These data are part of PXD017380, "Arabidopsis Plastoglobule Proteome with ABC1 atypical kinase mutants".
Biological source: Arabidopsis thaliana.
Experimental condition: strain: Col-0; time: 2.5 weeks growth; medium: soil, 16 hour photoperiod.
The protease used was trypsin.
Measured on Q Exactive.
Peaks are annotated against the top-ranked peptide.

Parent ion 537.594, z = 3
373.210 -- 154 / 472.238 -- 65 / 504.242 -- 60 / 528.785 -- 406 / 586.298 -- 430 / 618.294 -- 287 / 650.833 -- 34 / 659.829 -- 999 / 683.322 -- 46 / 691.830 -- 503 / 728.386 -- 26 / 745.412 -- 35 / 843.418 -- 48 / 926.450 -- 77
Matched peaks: y5 745.412, y5++ 373.210, y7++ 504.242, y9++ 618.294, y10++ 691.830, y5-NH3 728.386, y6-NH3 843.418, y7-CH4SO++ 472.238, y9-CH4SO++ 586.298, y10-CH4SO++ 659.829, y10-NH3++ 683.322
Rank 1: DLFDIM[Oxidation]DDWLRR
Confidence: 90%
PTMs: oxidation on M6 | Formula: C71H107N19O22S | Backbone bonds with an ion: 4 of 11 | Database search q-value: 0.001 | Order taken from the database: D1-L2, D4-I5, M6-D7, D8-R12